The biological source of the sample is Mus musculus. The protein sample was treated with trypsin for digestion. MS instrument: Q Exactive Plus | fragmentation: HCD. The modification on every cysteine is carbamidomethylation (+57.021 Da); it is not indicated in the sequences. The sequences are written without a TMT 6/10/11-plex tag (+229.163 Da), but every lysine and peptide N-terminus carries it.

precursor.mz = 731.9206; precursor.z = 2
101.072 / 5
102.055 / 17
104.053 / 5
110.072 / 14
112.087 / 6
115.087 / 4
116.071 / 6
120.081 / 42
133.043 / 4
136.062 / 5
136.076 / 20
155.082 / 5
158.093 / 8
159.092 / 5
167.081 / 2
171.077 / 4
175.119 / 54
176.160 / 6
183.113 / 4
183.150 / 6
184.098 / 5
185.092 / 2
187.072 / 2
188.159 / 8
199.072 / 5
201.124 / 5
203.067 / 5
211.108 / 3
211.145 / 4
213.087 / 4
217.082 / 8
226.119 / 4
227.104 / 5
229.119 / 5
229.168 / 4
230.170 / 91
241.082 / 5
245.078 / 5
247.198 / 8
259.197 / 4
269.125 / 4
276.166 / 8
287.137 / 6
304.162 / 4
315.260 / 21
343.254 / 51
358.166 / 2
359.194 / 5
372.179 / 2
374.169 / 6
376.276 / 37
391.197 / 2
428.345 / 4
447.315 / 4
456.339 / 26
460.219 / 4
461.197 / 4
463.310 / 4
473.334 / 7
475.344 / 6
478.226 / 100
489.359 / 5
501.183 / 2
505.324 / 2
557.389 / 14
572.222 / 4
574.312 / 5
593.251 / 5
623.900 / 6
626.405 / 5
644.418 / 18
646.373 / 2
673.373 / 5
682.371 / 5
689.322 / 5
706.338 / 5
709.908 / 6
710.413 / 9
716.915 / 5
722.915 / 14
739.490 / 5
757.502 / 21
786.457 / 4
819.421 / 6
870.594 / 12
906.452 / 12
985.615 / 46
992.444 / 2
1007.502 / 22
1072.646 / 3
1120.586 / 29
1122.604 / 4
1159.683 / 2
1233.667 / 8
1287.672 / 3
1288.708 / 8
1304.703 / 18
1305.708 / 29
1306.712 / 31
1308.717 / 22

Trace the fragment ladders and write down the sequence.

Precursor m/z = 731.9206, charge = 2+, neutral mass = 1461.827 Da.

Stepping through the y ions from the C-terminus, beginning from water plus a proton (19.018):
y1 175.119: +156.101 = R
y2 304.162: +129.043 = E
y3 391.197: +87.035 = S
y4 478.226: +87.029 = S
y5 593.251: +115.025 = D
y6 706.338: +113.087 = L/I
y7 819.421: +113.083 = L/I
y8 906.452: +87.031 = S
y9 1007.502: +101.050 = T
y10 1120.586: +113.084 = L/I
From the final y ion to the full peptide (MH+): 342.25 = L/I with the terminal +229.16

b ions, from the N-terminus, starting at a proton (1.007):
b1 343.254: +342.247 = L/I with the terminal +229.16
b2 456.339: +113.085 = L/I
b3 557.389: +101.050 = T
b4 644.418: +87.029 = S
b5 757.502: +113.084 = L/I
b6 870.594: +113.092 = L/I
b7 985.615: +115.021 = D
b8 1072.646: +87.031 = S
b9 1159.683: +87.037 = S
Going from the last b ion to the whole peptide (MH+ minus water): 285.14 = perhaps E + R, or V + W (order unknown)

Answer: the peptide is LLTSILDSSER, with calculated mass 1461.824 Da. The steps do not tell L from I, so the letters chosen there are not shown by the ladders.

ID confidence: 99%
Peak assignments: 175.119: y1, 304.162: y2, 391.197: y3, 478.226: y4, 593.251: y5, 706.338: y6, 819.421: y7, 906.452: y8, 1007.502: y9, 1120.586: y10, 343.254: b1, 456.339: b2, 557.389: b3, 644.418: b4, 757.502: b5, 870.594: b6, 985.615: b7, 1072.646: b8, 1159.683: b9, 158.093: y1-NH3, 287.137: y2-NH3, 374.169: y3-NH3, 460.219: y4-H2O, 461.197: y4-NH3, 626.405: b4-H2O, 739.490: b5-H2O, 315.260: a1, 428.345: a2, 722.915: parent-H2O++, 183.113: int SI-H2O, 199.072: int SE-H2O, 201.124: int SI, 203.067: int DS, 217.082: int SE, 229.119: int LD, 102.055: imm(E), 112.087: imm(R-NH3), 230.170: cleaved tag